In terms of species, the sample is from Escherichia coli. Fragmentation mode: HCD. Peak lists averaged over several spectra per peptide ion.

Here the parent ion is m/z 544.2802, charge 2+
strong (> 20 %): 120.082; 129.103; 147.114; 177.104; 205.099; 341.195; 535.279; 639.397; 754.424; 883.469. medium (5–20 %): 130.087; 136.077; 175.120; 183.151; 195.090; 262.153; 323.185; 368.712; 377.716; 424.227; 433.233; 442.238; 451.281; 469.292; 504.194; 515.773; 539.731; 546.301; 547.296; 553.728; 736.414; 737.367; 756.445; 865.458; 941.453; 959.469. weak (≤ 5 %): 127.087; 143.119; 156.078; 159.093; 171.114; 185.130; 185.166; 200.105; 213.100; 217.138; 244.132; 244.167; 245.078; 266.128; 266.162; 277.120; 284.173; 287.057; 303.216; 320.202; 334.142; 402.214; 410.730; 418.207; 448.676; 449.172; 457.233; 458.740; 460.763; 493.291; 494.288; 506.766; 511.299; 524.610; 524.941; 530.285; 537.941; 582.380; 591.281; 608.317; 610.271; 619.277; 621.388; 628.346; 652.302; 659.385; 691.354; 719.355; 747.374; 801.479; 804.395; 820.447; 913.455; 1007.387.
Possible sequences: {"GFEDGIKGHK": "almost certain"}
Modified residues: none | Molecular formula: C48H74N14O15 | Protein match: Trigger factor (tig, P0A850) | Residues whose order the peaks leave open: none
Fragment assignments: 177.104 -> a2, 205.099 -> b2, 129.103 -> y1-H2O, 883.469 -> y8, 120.082 -> immonium F, 754.424 -> y7, 639.397 -> y6, 535.279 -> p-H2O++, 147.114 -> y1, 341.195 -> y3, 433.233 -> y8-H2O++, 865.458 -> y8-H2O, 442.238 -> y8++, 469.292 -> y4, 130.087 -> y1-NH3, 941.453 -> b9, 195.090 -> int GH, 736.414 -> y7-H2O, 515.773 -> y9++, 323.185 -> y3-H2O, 377.716 -> y7++, 451.281 -> y4-H2O, 368.712 -> y7-H2O++, 266.162 -> y2-H2O, 334.142 -> b3, 284.173 -> y2, 913.455 -> a9, 449.172 -> b4, 506.766 -> y9-H2O++, 143.119 -> int GI-CO, 277.120 -> int FE, 245.078 -> int ED, 320.202 -> y6++, 591.281 -> a6, 619.277 -> b6, 804.395 -> b8, 582.380 -> y5, 747.374 -> b7, 171.114 -> int GI